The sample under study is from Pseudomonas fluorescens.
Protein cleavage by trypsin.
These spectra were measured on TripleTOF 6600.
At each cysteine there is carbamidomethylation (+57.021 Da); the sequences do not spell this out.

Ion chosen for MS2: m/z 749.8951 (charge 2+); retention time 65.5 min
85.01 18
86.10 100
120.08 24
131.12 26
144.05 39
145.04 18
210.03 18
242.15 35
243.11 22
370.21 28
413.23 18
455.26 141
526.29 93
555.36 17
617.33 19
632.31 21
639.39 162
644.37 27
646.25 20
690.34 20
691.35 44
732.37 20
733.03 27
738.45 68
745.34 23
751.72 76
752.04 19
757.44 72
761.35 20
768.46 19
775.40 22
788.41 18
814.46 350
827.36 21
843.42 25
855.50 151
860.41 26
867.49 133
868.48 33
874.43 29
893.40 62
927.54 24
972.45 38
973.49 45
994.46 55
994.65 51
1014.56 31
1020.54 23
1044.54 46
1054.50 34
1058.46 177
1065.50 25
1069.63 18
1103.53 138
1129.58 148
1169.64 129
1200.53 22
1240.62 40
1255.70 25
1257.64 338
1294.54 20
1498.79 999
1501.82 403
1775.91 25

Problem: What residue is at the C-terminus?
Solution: Lysine (K).

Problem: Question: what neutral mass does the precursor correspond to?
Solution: The expression (m/z − 1.00728) × 2 evaluates to 1497.776 Da.

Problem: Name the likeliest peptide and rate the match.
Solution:
- LQQDFEVIAPNPK	99%

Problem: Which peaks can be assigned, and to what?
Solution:
* 86.10 = immonium L/I
* 120.08 = immonium F
* 242.15 = b2
* 370.21 = b3
* 455.26 = y4
* 526.29 = y5
* 632.31 = b5
* 639.39 = y6
* 738.45 = y7
* 761.35 = b6
* 860.41 = b7
* 867.49 = y8
* 973.49 = b8
* 1014.56 = y9
* 1044.54 = b9
* 1129.58 = y10
* 1240.62 = y11-NH3
* 1257.64 = y11
* 1498.79 = precursor

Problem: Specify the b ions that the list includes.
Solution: b2, b3, b5, b6, b7, b8 and b9.

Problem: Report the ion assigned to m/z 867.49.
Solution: That's y8 at m/z 867.49, in other words the last 8 residues (EVIAPNPK), charge 1+.